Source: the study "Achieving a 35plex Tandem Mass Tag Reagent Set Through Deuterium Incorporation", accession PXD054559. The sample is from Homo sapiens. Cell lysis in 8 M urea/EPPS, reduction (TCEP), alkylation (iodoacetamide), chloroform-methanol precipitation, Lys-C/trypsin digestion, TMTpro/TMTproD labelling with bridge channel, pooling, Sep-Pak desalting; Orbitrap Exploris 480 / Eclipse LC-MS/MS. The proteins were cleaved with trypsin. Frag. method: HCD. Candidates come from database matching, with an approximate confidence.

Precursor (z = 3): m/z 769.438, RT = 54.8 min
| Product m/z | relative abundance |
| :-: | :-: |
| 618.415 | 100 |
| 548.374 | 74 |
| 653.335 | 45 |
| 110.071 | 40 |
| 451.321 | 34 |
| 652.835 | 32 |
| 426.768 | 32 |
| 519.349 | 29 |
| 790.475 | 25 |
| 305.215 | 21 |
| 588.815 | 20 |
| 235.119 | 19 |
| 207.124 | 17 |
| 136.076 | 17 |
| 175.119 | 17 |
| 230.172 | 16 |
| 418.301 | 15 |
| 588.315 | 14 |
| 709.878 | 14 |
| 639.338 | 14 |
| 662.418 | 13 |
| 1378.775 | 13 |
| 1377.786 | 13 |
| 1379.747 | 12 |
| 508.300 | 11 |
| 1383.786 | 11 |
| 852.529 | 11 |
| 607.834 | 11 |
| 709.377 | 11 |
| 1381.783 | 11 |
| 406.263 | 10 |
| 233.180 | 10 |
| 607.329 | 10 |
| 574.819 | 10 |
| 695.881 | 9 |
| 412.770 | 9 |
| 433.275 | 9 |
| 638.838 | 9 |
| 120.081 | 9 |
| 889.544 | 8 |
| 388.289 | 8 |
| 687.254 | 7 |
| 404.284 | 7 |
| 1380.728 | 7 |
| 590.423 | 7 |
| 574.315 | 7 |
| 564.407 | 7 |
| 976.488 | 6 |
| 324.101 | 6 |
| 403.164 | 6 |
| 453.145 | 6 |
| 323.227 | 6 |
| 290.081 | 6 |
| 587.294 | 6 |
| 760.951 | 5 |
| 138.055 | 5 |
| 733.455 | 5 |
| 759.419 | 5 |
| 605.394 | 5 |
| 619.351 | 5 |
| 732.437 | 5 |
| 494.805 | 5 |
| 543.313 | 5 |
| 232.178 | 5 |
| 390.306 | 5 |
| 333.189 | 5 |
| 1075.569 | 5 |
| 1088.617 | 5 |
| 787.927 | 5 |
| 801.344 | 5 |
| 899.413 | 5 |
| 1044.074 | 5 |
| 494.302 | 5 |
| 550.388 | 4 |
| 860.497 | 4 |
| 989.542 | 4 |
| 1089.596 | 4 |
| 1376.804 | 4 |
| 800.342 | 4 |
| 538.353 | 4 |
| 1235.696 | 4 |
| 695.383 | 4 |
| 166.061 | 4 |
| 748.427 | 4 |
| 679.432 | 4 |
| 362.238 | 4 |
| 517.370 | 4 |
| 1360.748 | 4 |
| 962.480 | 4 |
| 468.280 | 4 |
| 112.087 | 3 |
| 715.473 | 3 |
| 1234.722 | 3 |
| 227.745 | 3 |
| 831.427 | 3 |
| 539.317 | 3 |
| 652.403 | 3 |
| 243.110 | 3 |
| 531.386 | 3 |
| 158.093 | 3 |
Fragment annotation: 451.321 (y(1) +K(+304.21)), 548.374 (y(2) +P), 662.418 (y(3) +N), 733.455 (y(4) +A), 790.475 (y(5) +G), 889.544 (y(6) +V), 406.263 (b(1) +(+304.21)-T), 519.349 (b(2) +L), 618.415 (b(3) +V), 715.473 (b(4) +P), 852.529 (b(5) +H), 426.768 (b(5) 2+), 508.300 (b(6) 2+ +Y), 588.315 (b(7) 2+ +C(+57.02)), 652.835 (b(8) 2+ +E), 709.377 (b(9) 2+ +L), 590.423 (a(3)), 207.124 (int(PH-CO)), 235.119 (int(PH)), 243.110 (int(GAN)), 290.081 (int(C(+57.02)E)), 324.101 (int(YC(+57.02))), 403.164 (int(C(+57.02)EL)), 453.145 (int(YC(+57.02)E)), 687.254 (int(PHYC(+57.02)E)), 800.342 (int(PHYC(+57.02)EL)), 110.071 (immonium H), 136.076 (immonium Y), 305.215 (tag ion), 588.815 (b(7) 2+ isotope), 653.335 (b(8) 2+ isotope), 709.878 (b(9) 2+ isotope)
Rank 1: (+304.21)-TLVPHYC(+57.02)ELVGANPK(+304.21)
Est. probability: 0.99
Close rivals: nothing close
Modified residues: a TMTpro tag on the N-terminus, carbamidomethylation on C7 and a TMTpro tag on K15 | Formula: C92[13C]14H170N22[15N]4O28S | Monoisotopic mass: 2305.2750 Da | Explained intensity: 60% | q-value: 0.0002 | Stretches of unproven order: none